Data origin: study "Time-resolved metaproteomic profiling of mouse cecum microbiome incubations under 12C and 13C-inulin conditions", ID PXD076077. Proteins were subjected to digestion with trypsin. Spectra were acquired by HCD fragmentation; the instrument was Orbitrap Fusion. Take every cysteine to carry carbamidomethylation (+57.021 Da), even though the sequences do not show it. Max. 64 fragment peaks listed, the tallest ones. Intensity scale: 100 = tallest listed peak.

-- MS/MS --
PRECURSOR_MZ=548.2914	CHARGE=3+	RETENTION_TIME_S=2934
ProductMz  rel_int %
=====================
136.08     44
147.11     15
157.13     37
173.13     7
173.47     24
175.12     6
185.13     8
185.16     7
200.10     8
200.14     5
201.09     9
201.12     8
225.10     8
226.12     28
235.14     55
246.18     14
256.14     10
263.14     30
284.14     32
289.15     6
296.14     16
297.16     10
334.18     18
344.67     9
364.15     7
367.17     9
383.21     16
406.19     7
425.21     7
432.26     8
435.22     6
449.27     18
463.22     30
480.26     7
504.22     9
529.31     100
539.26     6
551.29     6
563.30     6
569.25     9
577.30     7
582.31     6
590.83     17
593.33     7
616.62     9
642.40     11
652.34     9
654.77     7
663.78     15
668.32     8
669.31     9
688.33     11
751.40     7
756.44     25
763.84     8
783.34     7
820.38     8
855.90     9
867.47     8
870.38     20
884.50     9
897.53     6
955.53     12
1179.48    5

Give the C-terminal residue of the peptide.
Lysine, symbol K.

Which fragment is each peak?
[(147.11, "y1"), (246.18, "y2"), (432.26, "y3"), (529.31, "y4"), (642.40, "y5"), (756.44, "y6"), (884.50, "y7"), (955.53, "y8"), (590.83, "y10^2"), (263.14, "b2"), (334.18, "b3"), (463.22, "b4"), (688.33, "b6"), (867.47, "y7-17"), (582.31, "y10-17^2"), (235.14, "a2"), (435.22, "a4"), (200.10, "int QA"), (201.09, "int AE"), (226.12, "int PQ"), (256.14, "int PW-28"), (284.14, "int PW"), (297.16, "int PQA"), (364.15, "int YAE"), (383.21, "int PWV"), (425.21, "int PQAQ"), (539.26, "int PQAQN"), (652.34, "int PQAQNI"), (136.08, "imm. Y")]

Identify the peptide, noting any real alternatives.
VYAEPQAQNIPWVK - 0.99

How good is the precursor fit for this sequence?
The theoretical value, m/z 548.2911, yields a relative error of +0.5 ppm.

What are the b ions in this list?
b2, b3, b4 and b6.

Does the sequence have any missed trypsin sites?
No site was missed.